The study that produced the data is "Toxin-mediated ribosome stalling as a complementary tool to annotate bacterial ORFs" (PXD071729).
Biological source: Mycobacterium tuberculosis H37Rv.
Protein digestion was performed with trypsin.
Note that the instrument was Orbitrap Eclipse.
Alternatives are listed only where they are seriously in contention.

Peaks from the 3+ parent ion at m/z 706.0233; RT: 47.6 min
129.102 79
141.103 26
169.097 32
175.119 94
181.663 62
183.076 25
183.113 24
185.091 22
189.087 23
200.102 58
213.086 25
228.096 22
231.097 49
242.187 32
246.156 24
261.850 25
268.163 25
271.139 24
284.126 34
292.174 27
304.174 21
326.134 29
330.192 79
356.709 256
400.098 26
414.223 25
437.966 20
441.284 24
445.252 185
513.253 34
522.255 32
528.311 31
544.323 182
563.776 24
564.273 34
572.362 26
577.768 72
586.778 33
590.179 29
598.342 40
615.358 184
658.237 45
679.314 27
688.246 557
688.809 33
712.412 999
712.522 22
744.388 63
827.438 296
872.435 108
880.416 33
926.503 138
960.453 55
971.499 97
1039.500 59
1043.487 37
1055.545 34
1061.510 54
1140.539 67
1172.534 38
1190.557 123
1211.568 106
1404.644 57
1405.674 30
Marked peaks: 175.119 (y1 +R), 246.156 (y2 +A), 445.252 (y4 +AQ), 544.323 (y5 +V), 712.412 (y7 +PA), 356.709 (y7++), 827.438 (y8 +D), 414.223 (y8++), 926.503 (y9 +V), 1055.545 (y10 +E), 242.187 (b2 +LK), 441.284 (b5 +GAA), 528.311 (b6 +S), 744.388 (b8 +SE), 960.453 (b10 +ES), 1061.510 (b11 +T), 1190.557 (b12 +E), 1404.644 (b14 +VD), 141.103 (b3-H2O++), 1043.487 (b11-H2O), 522.255 (b11-H2O++), 1172.534 (b12-H2O), 586.778 (b12-H2O++), 169.097 (internal PA), 185.091 (internal DP-CO), 189.087 (internal ST), 200.102 (internal AQ), 213.086 (internal DP), 231.097 (internal TE), 268.163 (internal PAV), 271.139 (internal AQA), 284.126 (internal DPA)
Possible identities:
  LKGAASSEESTEVDPAVAQAR 99%
Mods: none | Molecular formula: C87H146N26O35 | Mass error: +1.7 ppm | Bonds covered: 13 of 20 | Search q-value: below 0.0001 | Protein's organism: Mycobacterium tuberculosis | Precursor neutral mass: 2115.048 Da | Order taken from the database: L1-K2, G3-A5, S7-E8, E9-S10, P15-A16, A18-Q19